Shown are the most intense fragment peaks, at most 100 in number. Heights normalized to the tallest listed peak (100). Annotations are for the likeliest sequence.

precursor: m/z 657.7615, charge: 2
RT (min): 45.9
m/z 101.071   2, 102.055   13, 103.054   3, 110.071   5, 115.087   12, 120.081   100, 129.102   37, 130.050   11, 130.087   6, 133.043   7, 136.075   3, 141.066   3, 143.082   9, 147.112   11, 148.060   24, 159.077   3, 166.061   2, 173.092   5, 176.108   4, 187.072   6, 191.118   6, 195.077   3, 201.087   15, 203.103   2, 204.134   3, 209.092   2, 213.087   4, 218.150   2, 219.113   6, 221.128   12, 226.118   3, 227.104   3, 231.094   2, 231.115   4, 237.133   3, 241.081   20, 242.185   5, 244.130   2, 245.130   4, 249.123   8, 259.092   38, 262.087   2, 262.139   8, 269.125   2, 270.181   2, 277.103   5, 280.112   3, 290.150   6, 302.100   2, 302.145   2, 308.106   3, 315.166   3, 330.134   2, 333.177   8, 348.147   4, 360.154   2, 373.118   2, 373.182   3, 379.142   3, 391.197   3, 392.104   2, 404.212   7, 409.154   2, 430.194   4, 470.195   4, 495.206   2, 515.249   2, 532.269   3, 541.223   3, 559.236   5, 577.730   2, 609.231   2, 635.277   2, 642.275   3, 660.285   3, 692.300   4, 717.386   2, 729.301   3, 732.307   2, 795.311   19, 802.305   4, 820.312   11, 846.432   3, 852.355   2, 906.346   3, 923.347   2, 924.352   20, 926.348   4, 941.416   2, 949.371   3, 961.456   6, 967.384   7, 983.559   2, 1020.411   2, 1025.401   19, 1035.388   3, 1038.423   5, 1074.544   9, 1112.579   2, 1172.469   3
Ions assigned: 148.060: y1 +E | 277.103: y2 +E | 495.206: y4 +FA | 187.072: b2 +AD | 302.100: b3 +D | 430.194: b4 +K | 559.236: b5 +E | 660.285: b6 +T | 820.312: b7 +C[Carbamidomethyl] | 967.384: b8 +F | 1038.423: b9 +A | 130.050: y1-H2O | 259.092: y2-H2O | 330.134: y3-H2O | 541.223: b5-H2O | 642.275: b6-H2O | 802.305: b7-H2O | 949.371: b8-H2O | 1020.411: b9-H2O | 159.077: a2 | 379.142: int(C[Carbamidomethyl]FA) | 409.154: int(TC[Carbamidomethyl]F) | 102.055: imm E | 120.081: imm F | 133.043: imm C(cam)
Match: ADDKETC[Carbamidomethyl]FAEE (very high, 99%)
Mods: carbamidomethylation on C7
Elemental formula: C53H79N13O24S
Share of listed intensity explained: 40%
Backbone bonds with an ion: 9 of 10
Protein: Albumin (ALB, P02768)
Species: Homo sapiens
Observed mass: 1313.508 Da
Termini: one end was not made by the enzyme
Residues the ladder does not order: A1-D2

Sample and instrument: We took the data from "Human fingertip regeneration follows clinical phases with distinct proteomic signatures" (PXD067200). This sample is of Homo sapiens origin. enzyme=trypsin. Acquisition instrument: Q Exactive HF.